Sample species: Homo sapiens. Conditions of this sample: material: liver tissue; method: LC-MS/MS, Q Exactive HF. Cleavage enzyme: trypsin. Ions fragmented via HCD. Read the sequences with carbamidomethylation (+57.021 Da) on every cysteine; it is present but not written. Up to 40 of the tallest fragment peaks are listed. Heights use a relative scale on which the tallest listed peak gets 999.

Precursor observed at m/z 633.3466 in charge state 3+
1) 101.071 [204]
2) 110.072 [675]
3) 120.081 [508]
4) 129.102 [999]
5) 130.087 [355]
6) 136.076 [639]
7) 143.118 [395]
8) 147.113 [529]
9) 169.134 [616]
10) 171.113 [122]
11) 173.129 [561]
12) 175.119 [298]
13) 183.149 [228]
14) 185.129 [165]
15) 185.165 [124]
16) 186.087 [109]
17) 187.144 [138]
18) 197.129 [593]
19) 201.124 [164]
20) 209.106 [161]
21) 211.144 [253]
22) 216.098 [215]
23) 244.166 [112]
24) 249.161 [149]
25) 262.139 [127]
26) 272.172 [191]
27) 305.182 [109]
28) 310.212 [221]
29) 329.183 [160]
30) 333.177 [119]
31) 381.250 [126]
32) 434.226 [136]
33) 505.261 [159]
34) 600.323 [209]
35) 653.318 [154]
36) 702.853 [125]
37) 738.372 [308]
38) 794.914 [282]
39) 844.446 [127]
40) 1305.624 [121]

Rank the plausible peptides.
{"IPVIAVDSDKNQLATAN(deam)K": "99%"}

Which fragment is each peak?
Q immonium 101.07, y1-H2O+ 129.10, y1-NH3+ 130.09, y1+ 147.11, a2+ 183.15, b2+ 211.14, y2+ 262.14, b3+ 310.21, y3+ 333.18, internal PVIA 381.25, y4+ 434.23, y5+ 505.26, y12++ 653.32, y13++ 702.85, y14++ 738.37, y15++ 794.91, y16++ 844.45, y12+ 1305.62

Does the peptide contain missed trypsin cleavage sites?
n = 1; after K10.

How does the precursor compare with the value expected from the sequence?
The deviation from the calculated m/z of 633.3458 is +1.2 ppm.